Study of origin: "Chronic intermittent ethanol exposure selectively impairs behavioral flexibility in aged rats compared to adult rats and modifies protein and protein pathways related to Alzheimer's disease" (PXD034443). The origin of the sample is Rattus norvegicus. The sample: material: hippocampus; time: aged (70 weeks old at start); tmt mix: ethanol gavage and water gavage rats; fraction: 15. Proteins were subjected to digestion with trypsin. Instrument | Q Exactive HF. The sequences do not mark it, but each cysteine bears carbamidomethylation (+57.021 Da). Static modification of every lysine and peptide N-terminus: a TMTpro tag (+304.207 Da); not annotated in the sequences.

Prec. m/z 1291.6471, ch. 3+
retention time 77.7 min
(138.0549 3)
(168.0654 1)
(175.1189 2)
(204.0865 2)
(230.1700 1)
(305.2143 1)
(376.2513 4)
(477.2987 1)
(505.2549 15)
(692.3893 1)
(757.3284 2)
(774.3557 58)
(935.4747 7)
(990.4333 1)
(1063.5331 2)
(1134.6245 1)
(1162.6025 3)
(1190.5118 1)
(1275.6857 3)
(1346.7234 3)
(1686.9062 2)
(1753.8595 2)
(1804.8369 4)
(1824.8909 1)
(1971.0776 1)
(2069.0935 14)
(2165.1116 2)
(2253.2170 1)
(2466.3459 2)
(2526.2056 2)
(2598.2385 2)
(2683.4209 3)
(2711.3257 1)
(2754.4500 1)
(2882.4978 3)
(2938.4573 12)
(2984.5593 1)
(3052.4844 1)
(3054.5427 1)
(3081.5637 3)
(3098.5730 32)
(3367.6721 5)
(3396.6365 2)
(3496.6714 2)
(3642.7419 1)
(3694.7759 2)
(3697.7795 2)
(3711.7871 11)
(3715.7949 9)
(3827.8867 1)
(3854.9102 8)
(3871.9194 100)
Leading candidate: ATGSAQDGAVIAPSRPLGDALTLSEAETDPGDGLCR
How sure: 0.99
Modified residues: only the fixed ones
Molecular formula: C155[13C]7H267N45[15N]2O60S
Precursor mass error: +0.3 ppm
Annotation:
(138.0549 3) [?]
(168.0654 1) [?]
(175.1189 2) [y1]
(204.0865 2) [?]
(230.1700 1) [?]
(305.2143 1) [whole tag]
(376.2513 4) [b1]
(477.2987 1) [b2]
(505.2549 15) [y4]
(692.3893 1) [b5]
(757.3284 2) [y7-NH3]
(774.3557 58) [y7]
(935.4747 7) [b7]
(990.4333 1) [y9]
(1063.5331 2) [b9]
(1134.6245 1) [?]
(1162.6025 3) [b10]
(1190.5118 1) [y11]
(1275.6857 3) [b11]
(1346.7234 3) [b12]
(1686.9062 2) [b15]
(1753.8595 2) [?]
(1804.8369 4) [y17]
(1824.8909 1) [?]
(1971.0776 1) [?]
(2069.0935 14) [b19]
(2165.1116 2) [?]
(2253.2170 1) [b21]
(2466.3459 2) [?]
(2526.2056 2) [?]
(2598.2385 2) [y25]
(2683.4209 3) [b25]
(2711.3257 1) [y26]
(2754.4500 1) [b26]
(2882.4978 3) [?]
(2938.4573 12) [y29]
(2984.5593 1) [b28]
(3052.4844 1) [?]
(3054.5427 1) [?]
(3081.5637 3) [b29-H2O]
(3098.5730 32) [?]
(3367.6721 5) [?]
(3396.6365 2) [y34]
(3496.6714 2) [?]
(3642.7419 1) [?]
(3694.7759 2) [?]
(3697.7795 2) [?]
(3711.7871 11) [?]
(3715.7949 9) [?]
(3827.8867 1) [?]
(3854.9102 8) [?]
(3871.9194 100) [?]